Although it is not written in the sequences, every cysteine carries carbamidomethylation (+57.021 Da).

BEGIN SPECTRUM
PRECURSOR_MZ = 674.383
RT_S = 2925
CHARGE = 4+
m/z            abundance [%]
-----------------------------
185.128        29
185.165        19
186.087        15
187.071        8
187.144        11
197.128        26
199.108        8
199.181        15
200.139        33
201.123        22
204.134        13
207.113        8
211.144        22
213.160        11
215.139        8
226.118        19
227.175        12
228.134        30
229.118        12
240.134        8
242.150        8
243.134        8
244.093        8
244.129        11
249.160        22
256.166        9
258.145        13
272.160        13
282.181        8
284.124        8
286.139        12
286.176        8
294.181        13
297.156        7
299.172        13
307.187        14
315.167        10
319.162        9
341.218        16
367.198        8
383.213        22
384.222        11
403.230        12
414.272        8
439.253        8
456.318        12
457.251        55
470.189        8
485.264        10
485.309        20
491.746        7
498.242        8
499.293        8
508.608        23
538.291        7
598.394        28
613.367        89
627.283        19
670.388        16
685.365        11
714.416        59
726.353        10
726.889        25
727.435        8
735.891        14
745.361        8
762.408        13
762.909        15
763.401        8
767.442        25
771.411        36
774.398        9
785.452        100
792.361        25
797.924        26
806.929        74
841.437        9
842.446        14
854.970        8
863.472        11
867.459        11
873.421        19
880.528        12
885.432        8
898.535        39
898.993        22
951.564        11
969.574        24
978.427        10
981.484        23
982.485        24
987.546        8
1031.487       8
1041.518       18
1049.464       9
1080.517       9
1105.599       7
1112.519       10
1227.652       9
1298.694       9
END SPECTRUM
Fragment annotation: 785.452: y7 | 613.367: y5 | 806.929: b17 2+ | 714.416: y6 | 457.251: b14 3+ | 898.535: y8 | 771.411: b16 2+ | 185.128: IA internal | 598.394: b6 | 197.128: TI-H2O internal | 797.924: b17-H2O 2+ | 767.442: y7-H2O | 726.889: b15-H2O 2+ | 969.574: y9 | 898.993: b19 2+ | 201.123: LD-CO internal | 211.144: PL internal | 485.309: b5 | 199.181: LL-CO internal | 762.909: b16-H2O 2+ isotope | 735.891: b15 2+ | 307.187: y5 2+ | 762.408: b16-H2O 2+ | 258.145: KE internal | 229.118: LD internal | 880.528: y8-H2O | 227.175: LL internal | 403.230: y3 | 384.222: y7-H2O 2+ | 187.144: TI-CO internal | 951.564: y9-H2O | 685.365: b14 2+ | 244.129: DK internal | 863.472: b18 2+ | 315.167: AATA internal | 256.166: IAA internal | 1298.694: b13 | 1227.652: b12 | 240.134: KE-H2O internal | 439.253: PLLD internal | 199.108: TP internal | 414.272: b4 | 727.435: b7 | 243.134: IE internal | 215.139: TI internal | 286.176: TIA internal | 244.093: AGD internal | 538.291: b17 3+ | 1105.599: y22 2+
ID: KTIAAIEAGDKEAATAALAIATPLLDR - 99%
Chemical formula: C118H204N32O39; Bond coverage: 16 of 26; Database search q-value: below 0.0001; Protein's organism: Aliivibrio salmonicida; Neutral mass: 2693.503 Da; Order not fixed by the main ion series: K1-A4, A8-E12, P23-L24, L25-R27

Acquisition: Origin (species): Aliivibrio salmonicida LFI1238. Recorded for this sample: strain: LFI1238; medium: minimal medium with 1% beta-chitin as sole carbon source; time: mid-exponential phase. Enzyme used for proteolysis: trypsin. Instrument: Q Exactive (fragmentation by HCD).